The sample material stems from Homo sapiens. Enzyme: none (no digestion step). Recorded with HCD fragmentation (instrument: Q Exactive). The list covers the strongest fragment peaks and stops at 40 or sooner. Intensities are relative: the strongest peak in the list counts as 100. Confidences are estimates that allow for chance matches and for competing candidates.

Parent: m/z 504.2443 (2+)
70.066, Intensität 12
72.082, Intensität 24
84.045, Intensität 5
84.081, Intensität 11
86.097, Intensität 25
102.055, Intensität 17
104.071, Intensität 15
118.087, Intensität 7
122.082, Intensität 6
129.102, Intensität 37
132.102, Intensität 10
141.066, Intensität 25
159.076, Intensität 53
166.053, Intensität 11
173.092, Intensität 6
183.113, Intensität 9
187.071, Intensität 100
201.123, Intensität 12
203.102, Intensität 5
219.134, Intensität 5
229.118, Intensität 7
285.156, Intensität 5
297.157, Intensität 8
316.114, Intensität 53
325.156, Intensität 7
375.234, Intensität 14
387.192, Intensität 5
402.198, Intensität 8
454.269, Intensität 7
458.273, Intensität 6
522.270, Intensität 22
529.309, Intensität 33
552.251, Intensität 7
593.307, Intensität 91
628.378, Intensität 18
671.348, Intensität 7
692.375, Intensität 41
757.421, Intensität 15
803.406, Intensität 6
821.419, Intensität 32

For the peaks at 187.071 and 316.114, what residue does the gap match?
The gap comes to 129.043. The residue that fits is glutamate (E), residue mass 129.043.

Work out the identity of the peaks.
y(1) +V 118.09, y(2) +T 219.13, y(3) +R 375.23, y(4) +M(ox) 522.27, y(5) +A 593.31, y(5) 2+ 297.16, y(6) +V 692.38, y(7) +E 821.42, b(2) +GE 187.07, b(3) +E 316.11, y(2)-H2O 201.12, y(4)-CH4SO 458.27, y(5)-CH4SO 529.31, y(6)-CH4SO 628.38, y(7)-CH4SO 757.42, y(7)-H2O 803.41, a(2) 159.08, internal EV 229.12, Imm-V 72.08, Imm-E-H2O 84.05, Imm-E 102.06

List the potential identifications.
1) GEEVAM(ox)RTV (99%)

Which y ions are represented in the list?
y1, y2, y3, y4, y5, y6 and y7.

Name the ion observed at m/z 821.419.
For m/z 821.419, the assignment is y(7): the last 7 residues (EVAMRTV), charge 1+.